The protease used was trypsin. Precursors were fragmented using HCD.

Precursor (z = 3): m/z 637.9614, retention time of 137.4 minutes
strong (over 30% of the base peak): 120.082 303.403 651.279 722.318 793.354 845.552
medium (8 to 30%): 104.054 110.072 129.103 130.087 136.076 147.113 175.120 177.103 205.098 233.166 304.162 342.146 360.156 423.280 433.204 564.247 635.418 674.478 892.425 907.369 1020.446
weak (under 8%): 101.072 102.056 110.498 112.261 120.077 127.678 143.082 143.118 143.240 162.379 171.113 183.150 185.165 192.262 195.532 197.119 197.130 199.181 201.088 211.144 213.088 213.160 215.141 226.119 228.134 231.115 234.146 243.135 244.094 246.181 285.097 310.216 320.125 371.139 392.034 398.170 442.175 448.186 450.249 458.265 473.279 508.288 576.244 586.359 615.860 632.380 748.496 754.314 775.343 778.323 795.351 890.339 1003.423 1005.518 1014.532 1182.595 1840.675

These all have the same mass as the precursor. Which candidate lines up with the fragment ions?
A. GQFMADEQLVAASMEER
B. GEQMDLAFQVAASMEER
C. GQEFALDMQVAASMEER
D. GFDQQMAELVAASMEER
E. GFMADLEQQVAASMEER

Answer: D
The number of matched b and y ions is 11 for A, 9 for B, 9 for C, 16 for D and 10 for E.

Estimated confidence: very high, 99%
Peak assignments: y7 = 793.354; Imm-F = 120.082; y6 = 722.318; y5 = 651.279; y8 = 892.425; b8 = 907.369; y1 = 175.120; a2 = 177.103; y2 = 304.162; y3 = 433.204; y4 = 564.247; Imm-M = 104.054; b9 = 1020.446; b2 = 205.098; Imm-Q = 101.072; internal DQ = 244.094; internal AE = 201.088; y9 = 1005.518; internal AA = 143.082; b8-NH3 = 890.339; y7-H2O = 775.343; internal LV-CO = 185.165; internal VA-CO = 143.118; b7 = 778.323; internal EL = 243.135; b9-NH3 = 1003.423; internal EL-CO = 215.141; b5 = 576.244; Imm-E = 102.056; internal VA = 171.113; b3 = 320.125; internal LV = 213.160; b4 = 448.186